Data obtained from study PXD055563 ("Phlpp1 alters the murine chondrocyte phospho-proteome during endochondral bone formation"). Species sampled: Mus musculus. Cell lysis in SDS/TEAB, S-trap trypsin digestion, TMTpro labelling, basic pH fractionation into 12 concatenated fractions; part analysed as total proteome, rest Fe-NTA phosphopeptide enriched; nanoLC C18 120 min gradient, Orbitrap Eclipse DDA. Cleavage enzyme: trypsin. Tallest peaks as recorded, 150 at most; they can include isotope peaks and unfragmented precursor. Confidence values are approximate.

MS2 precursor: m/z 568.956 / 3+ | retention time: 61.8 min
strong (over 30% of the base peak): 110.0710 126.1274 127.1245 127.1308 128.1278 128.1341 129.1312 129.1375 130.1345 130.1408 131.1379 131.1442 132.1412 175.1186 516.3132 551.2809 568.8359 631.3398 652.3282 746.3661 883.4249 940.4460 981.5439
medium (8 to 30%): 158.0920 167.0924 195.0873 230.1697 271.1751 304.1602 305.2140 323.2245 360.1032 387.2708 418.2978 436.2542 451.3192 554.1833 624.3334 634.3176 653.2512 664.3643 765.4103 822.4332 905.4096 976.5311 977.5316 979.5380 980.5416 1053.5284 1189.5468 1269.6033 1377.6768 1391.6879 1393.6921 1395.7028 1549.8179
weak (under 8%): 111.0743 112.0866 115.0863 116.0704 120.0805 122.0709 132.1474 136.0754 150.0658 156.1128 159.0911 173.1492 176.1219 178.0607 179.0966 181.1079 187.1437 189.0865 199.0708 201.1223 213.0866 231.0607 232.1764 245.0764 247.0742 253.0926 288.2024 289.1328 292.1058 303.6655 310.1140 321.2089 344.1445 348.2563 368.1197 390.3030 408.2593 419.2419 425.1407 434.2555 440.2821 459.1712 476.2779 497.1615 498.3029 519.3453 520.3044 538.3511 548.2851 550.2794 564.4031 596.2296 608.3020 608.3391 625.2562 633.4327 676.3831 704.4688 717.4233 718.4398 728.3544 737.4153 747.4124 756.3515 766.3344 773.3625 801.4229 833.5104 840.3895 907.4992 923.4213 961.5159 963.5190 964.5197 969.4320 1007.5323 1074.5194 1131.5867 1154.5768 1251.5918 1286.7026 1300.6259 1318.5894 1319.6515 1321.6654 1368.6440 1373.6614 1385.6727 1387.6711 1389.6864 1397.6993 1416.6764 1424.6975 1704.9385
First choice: (+304.21)-MDTIGHDDEVIR, probability 0.99
Modified residues: a TMTpro tag on the N-terminus
Elemental formula: C65[13C]7H118N18[15N]2O25S
Calculated monoisotopic mass: 1703.8473 Da
Backbone bonds with an ion: 11 of 11
Protein: Ubiquitin carboxyl-terminal hydrolase 9X (Usp9x, P70398)
Protein positions: 1956-1967
Neutral mass: 1703.846 Da
Order not shown by the fragments: none
Fragment ions: 127.1245 [reporter], 551.2809 [b2+], 126.1274 [reporter], 940.4460 [y8+], 128.1278 [reporter], 746.3661 [y6+], 131.1379 [reporter], 130.1345 [reporter], 132.1412 [reporter], 128.1341 [reporter], 130.1408 [reporter], 129.1375 [reporter], 131.1442 [reporter], 110.0710 [immonium H], 129.1312 [reporter], 652.3282 [b3+], 127.1308 [reporter], 175.1186 [y1+], 631.3398 [y5+], 883.4249 [y7+], 516.3132 [y4+], 822.4332 [b5+], 436.2542 [b1+], 305.2140 [cleaved tag], 634.3176 [b3-H2O+], 195.0873 [internal GH], 360.1032 [internal DDE], 765.4103 [b4+], 387.2708 [y3+], 624.3334 [a3+], 1053.5284 [y9+], 167.0924 [internal GH-CO], 1189.5468 [b8+], 158.0920 [y1-NH3+], 271.1751 [y2-NH3+], 1269.6033 [y11+], 253.0926 [internal HD], 1318.5894 [b9+], 1154.5768 [y10+], 288.2024 [y2+], 737.4153 [a4+], 497.1615 [internal HDDE], 459.1712 [internal DDEV], 425.1407 [internal GHDD], 1074.5194 [b7+], 245.0764 [internal DE], 231.0607 [internal DD], 408.2593 [a1+], 310.1140 [internal GHD], 368.1197 [internal HDD], 344.1445 [internal DEV], 112.0866 [immonium R-NH3], 923.4213 [y8-NH3+], 176.1219 [y1+ M+1], 728.3544 [y6-H2O+], 498.3029 [y4-H2O+], 132.1474 [reporter], 111.0743 [immonium H M+1], 1251.5918 [y11-H2O+]